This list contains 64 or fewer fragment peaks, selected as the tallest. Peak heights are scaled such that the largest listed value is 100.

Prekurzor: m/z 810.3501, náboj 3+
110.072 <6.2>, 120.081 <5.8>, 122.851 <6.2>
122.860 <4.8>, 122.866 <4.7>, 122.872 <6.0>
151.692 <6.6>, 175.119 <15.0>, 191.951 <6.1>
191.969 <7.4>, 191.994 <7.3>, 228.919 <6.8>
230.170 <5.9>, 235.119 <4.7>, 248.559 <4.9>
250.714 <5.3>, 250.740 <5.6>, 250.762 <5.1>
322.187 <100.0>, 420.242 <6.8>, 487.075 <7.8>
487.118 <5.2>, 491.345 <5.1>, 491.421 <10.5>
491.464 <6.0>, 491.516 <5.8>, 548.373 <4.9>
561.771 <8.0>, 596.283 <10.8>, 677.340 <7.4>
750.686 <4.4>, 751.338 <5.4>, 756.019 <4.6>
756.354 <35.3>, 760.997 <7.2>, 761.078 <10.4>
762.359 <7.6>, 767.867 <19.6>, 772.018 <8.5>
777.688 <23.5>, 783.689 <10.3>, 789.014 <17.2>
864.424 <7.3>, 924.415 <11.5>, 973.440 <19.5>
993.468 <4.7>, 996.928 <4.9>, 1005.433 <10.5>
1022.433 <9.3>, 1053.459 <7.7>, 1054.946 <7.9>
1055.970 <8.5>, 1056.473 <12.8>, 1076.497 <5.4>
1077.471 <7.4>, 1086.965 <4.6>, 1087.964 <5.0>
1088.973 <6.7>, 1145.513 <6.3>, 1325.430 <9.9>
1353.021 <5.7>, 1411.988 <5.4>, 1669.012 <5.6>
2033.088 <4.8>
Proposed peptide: (+304.21)-DGAESSRDS(+79.97)M(+15.99)EINEADFR (moderate); (+304.21)-DGAES(+79.97)SRDSM(+15.99)EINEADFR (very low); (+304.21)-DGAESS(+79.97)RDSM(+15.99)EINEADFR (very low)
Too few site-determining ions to place the modification firmly.
Source protein: Brefeldin A-inhibited guanine nucleotide-exchange protein 3 (Arfgef3, Q3UGY8)
Neutral mass: 2428.028 Da
Fragment assignments, taking the likeliest candidate: 175.119 = y1; 322.187 = y2; 751.338 = y6; 864.424 = y7; 993.468 = y8; 420.242 = b1; 677.340 = b4; 561.771 = b8++; 1076.497 = y9-CH4SO; 596.283 = b9-H3PO4++; 1005.433 = b16-H3PO4++; 777.688 = precursor-H3PO4+++; 789.014 = precursor-CH4SO+++; 120.081 = immonium F

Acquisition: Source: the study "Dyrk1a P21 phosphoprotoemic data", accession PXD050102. The sample was sourced from Mus musculus. The sample: material: whole brain; time: postnatal day 21; extract: phosphopeptide immunoaffinity enrichment. Enzyme: trypsin. MS2 spectra: HCD, acquired on Orbitrap Fusion.